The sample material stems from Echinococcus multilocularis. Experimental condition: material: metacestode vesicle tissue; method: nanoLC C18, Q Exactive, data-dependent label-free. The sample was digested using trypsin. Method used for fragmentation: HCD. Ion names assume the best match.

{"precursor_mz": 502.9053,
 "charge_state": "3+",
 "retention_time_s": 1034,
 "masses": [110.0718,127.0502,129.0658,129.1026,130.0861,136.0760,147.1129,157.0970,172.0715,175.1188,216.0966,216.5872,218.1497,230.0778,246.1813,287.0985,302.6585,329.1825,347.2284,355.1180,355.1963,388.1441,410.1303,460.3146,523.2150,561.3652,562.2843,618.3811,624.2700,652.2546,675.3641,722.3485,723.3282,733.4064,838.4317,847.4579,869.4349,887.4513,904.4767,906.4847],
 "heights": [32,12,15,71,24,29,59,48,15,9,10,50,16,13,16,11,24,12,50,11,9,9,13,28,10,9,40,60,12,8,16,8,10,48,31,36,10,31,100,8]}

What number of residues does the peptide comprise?
13 amino acid residues.

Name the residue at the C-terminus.
That is lysine (K).

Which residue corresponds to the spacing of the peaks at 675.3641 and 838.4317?
Peak-to-peak difference 163.0676; matches tyrosine (Y), residue mass 163.0633.

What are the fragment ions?
y1 +K 147.11 | y2 +A 218.15 | y5 +SEQ 562.28 | y6 +L 675.36 | y7 +Y 838.43 | b2 +TN 216.10 | y1-H2O 129.10 | y1-NH3 130.09 | y3-NH3 329.18 | b6-NH3 652.25 | internal GC[Carbamidomethyl]H 355.12 | imm(H) 110.07 | imm(Y) 136.08

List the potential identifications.
1. TNGC[Carbamidomethyl]HVYLSEQAK (prob. 99%)
Likely interfering peptide: VGNDGTITVK, 2+, precursor 502.27. Ions: b2 157.10 | y2 246.18 | y3 347.23 | y4 460.31 | y6 618.38 | y7 733.41 | y8 847.46 | y9 904.48